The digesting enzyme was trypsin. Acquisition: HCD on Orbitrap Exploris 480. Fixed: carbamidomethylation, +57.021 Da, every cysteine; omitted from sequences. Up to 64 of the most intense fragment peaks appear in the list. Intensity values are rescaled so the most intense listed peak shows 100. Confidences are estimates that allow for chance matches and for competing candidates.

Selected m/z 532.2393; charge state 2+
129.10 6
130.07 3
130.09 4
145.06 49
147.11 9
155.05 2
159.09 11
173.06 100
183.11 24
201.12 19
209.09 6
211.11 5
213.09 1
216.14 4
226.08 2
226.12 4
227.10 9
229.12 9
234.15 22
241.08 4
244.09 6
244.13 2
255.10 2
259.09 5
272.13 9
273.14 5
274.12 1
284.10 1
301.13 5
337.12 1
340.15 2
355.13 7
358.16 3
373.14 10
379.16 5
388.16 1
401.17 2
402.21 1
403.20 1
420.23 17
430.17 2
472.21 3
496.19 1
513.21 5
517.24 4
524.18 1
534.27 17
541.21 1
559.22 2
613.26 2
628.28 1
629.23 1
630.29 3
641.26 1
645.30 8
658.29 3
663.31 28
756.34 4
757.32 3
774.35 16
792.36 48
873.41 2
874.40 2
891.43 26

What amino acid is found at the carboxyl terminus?
K = lysine.

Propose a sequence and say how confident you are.
[Carbamyl]-EVEENWSK
ID confidence: probable

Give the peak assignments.
129.10 = y1-18, 130.09 = y1-17, 145.06 = a1, 147.11 = y1, 159.09 = imm W, 173.06 = b1, 201.12 = internal VE-28, 211.11 = internal VE-18, 216.14 = y2-18, 226.08 = internal EN-18, 229.12 = internal VE, 234.15 = y2, 241.08 = internal EE-18, 244.09 = internal EN, 244.13 = a2, 259.09 = internal EE, 272.13 = b2, 273.14 = internal NW-28, 274.12 = internal WS, 301.13 = internal NW, 340.15 = internal VEE-18, 355.13 = internal EEN-18, 358.16 = internal VEE, 373.14 = internal EEN, 388.16 = internal NWS, 401.17 = b3, 402.21 = y3-18, 403.20 = y3-17, 420.23 = y3, 430.17 = internal ENW, 472.21 = internal VEEN, 517.24 = y4-17, 534.27 = y4, 559.22 = internal EENW, 645.30 = y5-18, 663.31 = y5, 774.35 = y6-18, 792.36 = y6, 873.41 = y7-18, 874.40 = y7-17, 891.43 = y7